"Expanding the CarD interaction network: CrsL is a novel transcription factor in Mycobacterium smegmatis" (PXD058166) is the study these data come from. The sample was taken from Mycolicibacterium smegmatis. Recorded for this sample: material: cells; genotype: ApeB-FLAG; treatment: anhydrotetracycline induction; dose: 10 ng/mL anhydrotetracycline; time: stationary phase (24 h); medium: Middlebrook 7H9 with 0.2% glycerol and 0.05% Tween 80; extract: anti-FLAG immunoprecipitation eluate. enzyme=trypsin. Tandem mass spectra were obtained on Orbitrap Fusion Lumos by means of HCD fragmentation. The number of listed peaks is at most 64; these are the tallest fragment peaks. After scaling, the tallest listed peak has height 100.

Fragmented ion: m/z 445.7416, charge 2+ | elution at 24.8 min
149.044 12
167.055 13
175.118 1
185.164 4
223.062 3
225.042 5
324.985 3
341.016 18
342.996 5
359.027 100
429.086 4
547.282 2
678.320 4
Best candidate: LVMGVTDR
Probability correct: 0.90
PTMs: none; Monoisotopic mass: 889.4691 Da; Precursor mass error: -0.6 ppm; Share of listed intensity explained: 7%; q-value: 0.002
Marked peaks: 175.118 -> y1, 185.164 -> a2, 547.282 -> y5, 678.320 -> y6